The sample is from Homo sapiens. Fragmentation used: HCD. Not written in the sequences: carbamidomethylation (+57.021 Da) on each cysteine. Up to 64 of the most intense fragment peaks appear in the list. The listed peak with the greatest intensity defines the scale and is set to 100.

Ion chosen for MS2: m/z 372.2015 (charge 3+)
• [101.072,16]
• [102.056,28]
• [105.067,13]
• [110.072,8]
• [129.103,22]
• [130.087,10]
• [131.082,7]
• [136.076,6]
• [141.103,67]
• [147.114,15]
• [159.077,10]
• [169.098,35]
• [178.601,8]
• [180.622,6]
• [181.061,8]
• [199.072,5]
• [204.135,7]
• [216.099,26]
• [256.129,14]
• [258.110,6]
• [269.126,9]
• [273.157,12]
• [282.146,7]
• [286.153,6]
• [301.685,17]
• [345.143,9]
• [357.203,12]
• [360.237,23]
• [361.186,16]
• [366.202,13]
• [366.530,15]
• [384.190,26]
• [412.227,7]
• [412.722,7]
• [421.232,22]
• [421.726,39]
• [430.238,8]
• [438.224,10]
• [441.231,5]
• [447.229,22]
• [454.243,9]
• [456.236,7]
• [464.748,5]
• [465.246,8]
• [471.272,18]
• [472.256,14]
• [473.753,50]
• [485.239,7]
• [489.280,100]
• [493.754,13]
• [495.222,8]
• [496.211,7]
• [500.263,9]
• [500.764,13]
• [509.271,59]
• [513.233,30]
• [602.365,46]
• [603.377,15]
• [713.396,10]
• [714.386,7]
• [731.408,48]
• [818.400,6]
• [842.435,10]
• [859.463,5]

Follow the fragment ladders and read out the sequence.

Precursor m/z 372.2015 at 3+ works out to 1113.583 Da neutral mass.

y ladder from the C-terminus, baseline water + proton = 19.018:
y1 147.114: +128.096 = K
y2 204.135: +57.021 = G
y3 360.237: +156.102 = R
y4 489.280: +129.043 = E
y5 602.365: +113.085 = L/I
y6 731.408: +129.043 = E
y7 859.463: +128.055 = Q
Spacing between the final y ion and MH+: 255.13 = an unassigned stretch

b series | from N-terminus | start H+ (1.007):
b2 169.098: +168.091 = possibly A + P
b3 256.129: +87.031 = S
b4 384.190: +128.061 = Q
b5 513.233: +129.043 = E

That gives [168.091 Da]SQELERGK; these steps do not settle the rest. L stands for leucine or isoleucine, which have the same mass.

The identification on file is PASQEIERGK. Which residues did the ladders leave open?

168.091 Da is PA, whose residues add up to 168.090.
Calculated mass 1113.578 Da; observed 1113.583 Da.

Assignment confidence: 99%
What each peak is: 101.072 is imm. Q, 102.056 is imm. E, 129.103 is y1-18, 130.087 is y1-17, 131.082 is int. AS-28, 141.103 is a2, 147.114 is y1, 159.077 is int. AS, 169.098 is b2, 180.622 is y3^2, 204.135 is y2, 216.099 is int. SQ, 256.129 is b3, 258.110 is int. QE, 286.153 is int. ER, 301.685 is y5^2, 345.143 is int. SQE, 357.203 is y6-18^2, 360.237 is y3, 366.530 is precursor-17^3, 384.190 is b4, 421.232 is y7-18^2, 421.726 is y7-17^2, 430.238 is y7^2, 447.229 is b8-18^2, 456.236 is b8^2, 464.748 is y8-18^2, 471.272 is y4-18, 472.256 is y4-17, 473.753 is y8^2, 485.239 is a5, 489.280 is y4, 495.222 is b5-18, 496.211 is b5-17, 500.263 is y9-18^2, 500.764 is y9-17^2, 509.271 is y9^2, 513.233 is b5, 602.365 is y5, 713.396 is y6-18, 714.386 is y6-17, 731.408 is y6, 842.435 is y7-17, 859.463 is y7